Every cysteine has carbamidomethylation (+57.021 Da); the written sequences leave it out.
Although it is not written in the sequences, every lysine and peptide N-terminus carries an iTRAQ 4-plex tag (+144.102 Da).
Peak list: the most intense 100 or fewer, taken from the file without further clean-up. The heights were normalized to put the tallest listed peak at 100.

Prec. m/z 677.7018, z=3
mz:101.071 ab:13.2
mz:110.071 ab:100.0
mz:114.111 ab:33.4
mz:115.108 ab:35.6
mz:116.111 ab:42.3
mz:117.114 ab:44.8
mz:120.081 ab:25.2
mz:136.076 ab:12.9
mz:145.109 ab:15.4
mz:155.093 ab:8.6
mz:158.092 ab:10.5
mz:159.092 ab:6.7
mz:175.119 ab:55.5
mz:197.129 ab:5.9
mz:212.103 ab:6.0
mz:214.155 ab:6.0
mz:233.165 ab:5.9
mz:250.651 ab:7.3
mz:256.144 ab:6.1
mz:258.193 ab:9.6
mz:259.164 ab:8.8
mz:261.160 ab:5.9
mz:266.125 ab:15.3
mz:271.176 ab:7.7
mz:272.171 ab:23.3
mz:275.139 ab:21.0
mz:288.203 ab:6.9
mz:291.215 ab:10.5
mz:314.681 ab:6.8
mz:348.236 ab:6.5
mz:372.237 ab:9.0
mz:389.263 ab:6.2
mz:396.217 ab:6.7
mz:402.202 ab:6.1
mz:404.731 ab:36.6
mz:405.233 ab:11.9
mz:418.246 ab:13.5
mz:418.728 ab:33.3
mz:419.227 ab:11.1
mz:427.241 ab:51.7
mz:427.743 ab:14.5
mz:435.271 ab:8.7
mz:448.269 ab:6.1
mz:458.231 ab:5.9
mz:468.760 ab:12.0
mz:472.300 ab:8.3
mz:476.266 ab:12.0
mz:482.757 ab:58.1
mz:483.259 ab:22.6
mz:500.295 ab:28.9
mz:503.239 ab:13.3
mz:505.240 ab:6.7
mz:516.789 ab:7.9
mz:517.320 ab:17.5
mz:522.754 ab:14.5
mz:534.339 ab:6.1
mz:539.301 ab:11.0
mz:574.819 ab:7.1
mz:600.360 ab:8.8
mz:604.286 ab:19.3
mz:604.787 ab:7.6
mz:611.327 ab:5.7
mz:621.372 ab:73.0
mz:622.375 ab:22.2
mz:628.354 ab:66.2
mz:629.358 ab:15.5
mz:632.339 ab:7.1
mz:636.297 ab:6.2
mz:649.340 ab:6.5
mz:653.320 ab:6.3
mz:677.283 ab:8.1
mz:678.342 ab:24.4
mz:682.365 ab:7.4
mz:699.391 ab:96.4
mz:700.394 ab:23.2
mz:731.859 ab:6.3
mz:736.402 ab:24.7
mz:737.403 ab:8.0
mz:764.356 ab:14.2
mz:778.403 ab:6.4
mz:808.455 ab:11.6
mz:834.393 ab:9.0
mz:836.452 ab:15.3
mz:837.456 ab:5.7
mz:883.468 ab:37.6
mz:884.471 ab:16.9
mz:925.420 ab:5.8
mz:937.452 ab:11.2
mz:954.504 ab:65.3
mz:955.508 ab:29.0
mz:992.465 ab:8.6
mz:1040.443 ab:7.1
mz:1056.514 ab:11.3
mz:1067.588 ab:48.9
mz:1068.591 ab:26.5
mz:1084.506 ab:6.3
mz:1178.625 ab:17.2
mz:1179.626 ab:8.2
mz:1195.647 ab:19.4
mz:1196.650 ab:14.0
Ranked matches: {"LNQQAHQLAFDSVFLR": "very strong, 99%"}
Molecular formula: C89[13C]3H143N26[15N]O25
Calculated mass: 2030.0819 Da
Precursor error: +0.8 ppm
Cleavages seen: 15 of 15
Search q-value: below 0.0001
Taxon: Mus musculus
Measured neutral mass: 2030.084 Da
Ion assignments: 101.071: imm(Q) | 110.071: imm(H) | 114.111: reporter ion | 115.108: reporter ion | 116.111: reporter ion | 117.114: reporter ion | 120.081: imm(F) | 145.109: intact tag | 158.092: y1-17 | 175.119: y1 | 233.165: int FL-28 | 258.193: b1 | 261.160: int FL | 266.125: int HQ | 271.176: y2-17 | 288.203: y2 | 372.237: b2 | 418.246: y3-17 | 418.728: b6^2 | 419.227: b6^2+i | 435.271: y3 | 472.300: a3 | 482.757: b7^2 | 483.259: b7^2+i | 500.295: b3 | 534.339: y4 | 539.301: b8^2 | 574.819: b9^2 | 600.360: a4 | 611.327: b4-17 | 621.372: y5 | 622.375: y5+i | 628.354: b4 | 629.358: b4+i | 682.365: b5-17 | 699.391: b5 | 700.394: b5+i | 736.402: y6 | 737.403: y6+i | 808.455: a6 | 836.452: b6 | 837.456: b6+i | 883.468: y7 | 884.471: y7+i | 954.504: y8 | 955.508: y8+i | 1067.588: y9 | 1068.591: y9+i | 1178.625: y10-17 | 1179.626: y10-17+i | 1195.647: y10 | 1196.650: y10+i

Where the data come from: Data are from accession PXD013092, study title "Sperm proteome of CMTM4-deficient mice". Derived from Mus musculus. Conditions of this sample: material: sperm; itraq mix: Cmtm4 knockout and wild type. Protease used: trypsin. The instrument in this experiment was Q Exactive.